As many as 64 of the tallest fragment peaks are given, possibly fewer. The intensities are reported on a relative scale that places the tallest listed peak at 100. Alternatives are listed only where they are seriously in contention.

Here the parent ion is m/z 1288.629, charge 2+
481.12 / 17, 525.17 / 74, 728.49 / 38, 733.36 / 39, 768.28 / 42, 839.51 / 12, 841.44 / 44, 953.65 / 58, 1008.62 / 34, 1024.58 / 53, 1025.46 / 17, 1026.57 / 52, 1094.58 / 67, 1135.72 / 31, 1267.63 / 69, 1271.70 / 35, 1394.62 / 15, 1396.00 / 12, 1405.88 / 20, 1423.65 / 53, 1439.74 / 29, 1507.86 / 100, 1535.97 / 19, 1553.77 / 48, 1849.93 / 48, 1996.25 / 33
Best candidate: GLEAASAQLEVIQIEGQAADYEDR
Estimated confidence: 90%
Formula: C109H174N30O42; Calculated monoisotopic mass: 2575.2402 Da; Backbone bonds with an ion: 7 of 23; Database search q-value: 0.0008; Precursor neutral mass: 2575.243 Da; Stretches of unproven order: G1-Q8, E10-V11, Q13-I14, E15-Q17, A19-R24
Annotated peaks: y6 (768.28), y7 +A (839.51), y12 (1394.62), y13 +I (1507.86), b8 (728.49), b9 +L (841.44), b14 (1423.65), b14-H2O (1405.88), b15-NH3 (1535.97), y9 or y18^2+ (1024.58)

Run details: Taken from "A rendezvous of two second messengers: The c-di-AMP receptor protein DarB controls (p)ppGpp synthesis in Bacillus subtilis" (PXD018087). Biological source: Bacillus subtilis subsp. subtilis str. 168. Proteolysis was carried out with trypsin. Fragmentation: CID. Fragment masses are of low resolution, good to about 0.5 m/z.